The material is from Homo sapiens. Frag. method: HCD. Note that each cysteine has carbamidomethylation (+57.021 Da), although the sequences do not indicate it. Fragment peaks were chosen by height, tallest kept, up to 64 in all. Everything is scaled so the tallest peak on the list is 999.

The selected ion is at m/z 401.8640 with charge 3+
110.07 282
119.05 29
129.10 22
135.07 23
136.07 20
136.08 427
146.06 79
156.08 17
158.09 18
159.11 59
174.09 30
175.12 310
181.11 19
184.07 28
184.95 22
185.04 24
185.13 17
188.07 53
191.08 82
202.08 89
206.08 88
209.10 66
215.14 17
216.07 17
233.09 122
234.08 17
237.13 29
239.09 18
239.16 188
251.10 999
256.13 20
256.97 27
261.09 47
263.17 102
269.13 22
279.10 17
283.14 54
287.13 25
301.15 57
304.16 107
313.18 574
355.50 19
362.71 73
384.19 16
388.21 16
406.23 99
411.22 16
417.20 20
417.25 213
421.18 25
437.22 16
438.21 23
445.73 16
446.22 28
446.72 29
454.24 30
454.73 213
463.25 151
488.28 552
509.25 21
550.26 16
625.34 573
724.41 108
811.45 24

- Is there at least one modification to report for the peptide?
  Modifications to report: none.

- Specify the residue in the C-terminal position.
  Arginine (R).

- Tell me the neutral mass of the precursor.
  Neutral mass: 1202.570 Da; formula: (m/z − 1.00728) × 3.

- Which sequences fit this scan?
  {"DYNSVHAIER": "99%"}

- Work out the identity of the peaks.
  a2 at 251.10; y5²⁺ at 313.18; y5 at 625.34; y4 at 488.28; imm Y at 136.08; y1 at 175.12; imm H at 110.07; y8-NH3²⁺ at 454.73; y3 at 417.25; y8²⁺ at 463.25; y6 at 724.41; y2 at 304.16; y7²⁺ at 406.23; internal NS at 202.08; y6²⁺ at 362.71; internal HA at 209.10; internal NSV at 301.15; internal NSV-H2O at 283.14; b2-H2O at 261.09; internal NS-CO at 174.09; y8-H2O²⁺ at 454.24; internal VH at 237.13; internal NS-H2O at 184.07; y2-NH3 at 287.13; y7 at 811.45; internal NSVH at 438.21; internal HA-CO at 181.11; y1-NH3 at 158.09; b2 at 279.10; internal AI at 185.13

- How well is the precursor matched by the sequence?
  Taking 401.8633 as the calculated m/z, the error equals +1.8 ppm.